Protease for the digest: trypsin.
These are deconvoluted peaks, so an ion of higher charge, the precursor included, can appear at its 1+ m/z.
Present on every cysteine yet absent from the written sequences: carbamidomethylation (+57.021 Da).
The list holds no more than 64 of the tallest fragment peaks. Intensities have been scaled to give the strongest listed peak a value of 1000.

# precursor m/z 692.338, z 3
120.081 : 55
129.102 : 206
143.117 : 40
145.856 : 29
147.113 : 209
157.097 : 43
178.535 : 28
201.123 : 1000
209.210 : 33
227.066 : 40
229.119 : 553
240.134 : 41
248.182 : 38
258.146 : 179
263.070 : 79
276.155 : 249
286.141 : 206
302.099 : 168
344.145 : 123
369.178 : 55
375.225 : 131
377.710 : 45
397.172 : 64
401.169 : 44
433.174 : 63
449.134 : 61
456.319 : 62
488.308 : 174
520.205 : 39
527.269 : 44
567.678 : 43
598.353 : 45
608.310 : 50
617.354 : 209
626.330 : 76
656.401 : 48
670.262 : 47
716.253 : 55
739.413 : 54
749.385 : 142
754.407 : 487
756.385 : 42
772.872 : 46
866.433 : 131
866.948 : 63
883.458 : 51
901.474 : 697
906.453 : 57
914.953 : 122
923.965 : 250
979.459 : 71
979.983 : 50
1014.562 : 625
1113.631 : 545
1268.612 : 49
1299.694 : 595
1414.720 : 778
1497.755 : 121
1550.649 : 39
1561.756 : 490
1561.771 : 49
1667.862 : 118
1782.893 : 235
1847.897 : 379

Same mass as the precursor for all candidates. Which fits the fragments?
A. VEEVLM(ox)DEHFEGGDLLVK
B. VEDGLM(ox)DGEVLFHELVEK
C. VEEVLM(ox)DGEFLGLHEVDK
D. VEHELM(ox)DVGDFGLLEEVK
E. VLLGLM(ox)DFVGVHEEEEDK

Select B (VEDGLM(ox)DGEVLFHELVEK).

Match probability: 99%
Labelled peaks: 120.081 [immonium F] | 129.102 [y1-18] | 147.113 [y1] | 201.123 [a2] | 229.119 [b2] | 258.146 [y2-18] | 263.070 [internal M(ox)D] | 276.155 [y2] | 286.141 [internal DGL] | 302.099 [internal EDG] | 344.145 [b3] | 375.225 [y3] | 377.710 [y6(2+)] | 401.169 [b4] | 433.174 [internal DGLM(ox)] | 449.134 [internal M(ox)DGE] | 488.308 [y4] | 617.354 [y5] | 754.407 [y6] | 772.872 [y13-17(2+)] | 866.433 [y15(2+)] | 901.474 [y7] | 979.459 [y17-18(2+)] | 1014.562 [y8] | 1113.631 [y9] | 1299.694 [y11] | 1414.720 [y12] | 1497.755 [y13-64] | 1561.756 [y13] | 1667.862 [y15-64] | 1782.893 [y16-64]